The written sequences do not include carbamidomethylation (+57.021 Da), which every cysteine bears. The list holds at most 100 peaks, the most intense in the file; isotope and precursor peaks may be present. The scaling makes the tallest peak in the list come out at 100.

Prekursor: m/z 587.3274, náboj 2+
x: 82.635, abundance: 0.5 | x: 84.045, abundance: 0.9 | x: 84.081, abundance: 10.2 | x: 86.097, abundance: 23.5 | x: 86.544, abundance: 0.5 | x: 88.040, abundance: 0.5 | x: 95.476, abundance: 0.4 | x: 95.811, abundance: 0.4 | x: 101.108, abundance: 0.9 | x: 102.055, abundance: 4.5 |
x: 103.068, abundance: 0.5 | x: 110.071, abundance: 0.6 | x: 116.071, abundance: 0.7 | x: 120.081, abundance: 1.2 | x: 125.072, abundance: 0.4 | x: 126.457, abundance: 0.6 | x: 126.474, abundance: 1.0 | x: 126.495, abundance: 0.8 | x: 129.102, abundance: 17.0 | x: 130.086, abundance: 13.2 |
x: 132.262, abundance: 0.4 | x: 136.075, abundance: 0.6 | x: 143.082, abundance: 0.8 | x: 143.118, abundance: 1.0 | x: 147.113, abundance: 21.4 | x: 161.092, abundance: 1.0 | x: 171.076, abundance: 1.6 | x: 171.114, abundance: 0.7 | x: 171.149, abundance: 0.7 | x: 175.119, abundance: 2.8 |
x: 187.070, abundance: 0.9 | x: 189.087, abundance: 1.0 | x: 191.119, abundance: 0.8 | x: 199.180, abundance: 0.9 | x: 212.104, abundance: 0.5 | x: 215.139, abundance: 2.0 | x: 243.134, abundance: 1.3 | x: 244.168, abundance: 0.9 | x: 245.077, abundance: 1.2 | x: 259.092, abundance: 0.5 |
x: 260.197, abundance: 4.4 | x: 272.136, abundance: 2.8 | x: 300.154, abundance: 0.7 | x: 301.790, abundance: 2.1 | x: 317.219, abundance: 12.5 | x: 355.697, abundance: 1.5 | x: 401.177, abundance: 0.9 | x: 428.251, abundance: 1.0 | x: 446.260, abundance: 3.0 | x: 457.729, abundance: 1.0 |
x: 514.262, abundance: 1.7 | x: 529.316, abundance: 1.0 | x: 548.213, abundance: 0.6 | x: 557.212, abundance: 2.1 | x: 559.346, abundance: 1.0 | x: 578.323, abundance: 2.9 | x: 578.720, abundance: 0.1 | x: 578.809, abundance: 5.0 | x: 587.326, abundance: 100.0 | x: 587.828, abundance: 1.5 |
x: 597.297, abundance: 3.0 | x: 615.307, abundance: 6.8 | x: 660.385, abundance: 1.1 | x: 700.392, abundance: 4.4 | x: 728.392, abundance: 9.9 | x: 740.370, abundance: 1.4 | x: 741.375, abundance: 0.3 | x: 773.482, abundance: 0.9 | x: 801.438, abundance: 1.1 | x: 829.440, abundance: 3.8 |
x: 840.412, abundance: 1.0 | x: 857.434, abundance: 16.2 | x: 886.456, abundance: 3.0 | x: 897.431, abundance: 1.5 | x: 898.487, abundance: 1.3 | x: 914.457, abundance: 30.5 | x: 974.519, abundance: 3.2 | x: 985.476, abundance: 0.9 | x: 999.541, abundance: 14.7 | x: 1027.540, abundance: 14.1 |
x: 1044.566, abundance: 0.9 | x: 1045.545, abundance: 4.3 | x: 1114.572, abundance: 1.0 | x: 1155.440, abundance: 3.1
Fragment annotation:
  147.11 y(1) +K
  260.20 y(2) +L
  317.22 y(3) +G
  446.26 y(4) +E
  559.35 y(5) +L
  660.39 y(6) +T
  773.48 y(7) +L
  272.14 b(2) +RD
  401.18 b(3) +E
  514.26 b(4) +L
  615.31 b(5) +T
  728.39 b(6) +L
  857.43 b(7) +E
  914.46 b(8) +G
  457.73 b(8)++
  1027.54 b(9) +L
  129.10 y(1)-H2O
  130.09 y(1)-NH3
  428.25 y(4)-H2O
  999.54 y(9)-H2O
  597.30 b(5)-H2O
  355.70 b(6)-H2O++
  840.41 b(7)-NH3
  897.43 b(8)-NH3
  829.44 a(7)
  886.46 a(8)
  578.32 parent-H2O++
  578.81 parent-NH3++
  587.33 parent++
  143.12 int GL-CO
  171.11 int GL
  187.07 int EG
  215.14 int LT
  243.13 int EL
  245.08 int DE
  300.15 int LEG
  84.05 imm E-H2O
  84.08 imm K-NH3
  86.10 imm L/I
  88.04 imm D
  101.11 imm K
  102.06 imm E
  587.83 parent++ M+1
Assignment: RDELTLEGLK
Match confidence: firm
Runners-up: none found
Precursor mass error: +0.1 ppm | Backbone bonds with an ion: 8 of 9 | Protein: RNA helicase (SMACR_03934, A0A8S9A2D7) | Position in protein: 231-240 | Protein's organism: Sordaria macrospora | Neutral mass: 1172.640 Da

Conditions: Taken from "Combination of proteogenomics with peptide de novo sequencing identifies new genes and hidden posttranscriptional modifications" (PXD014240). Sample organism: Sordaria macrospora. Protein digestion was performed with trypsin.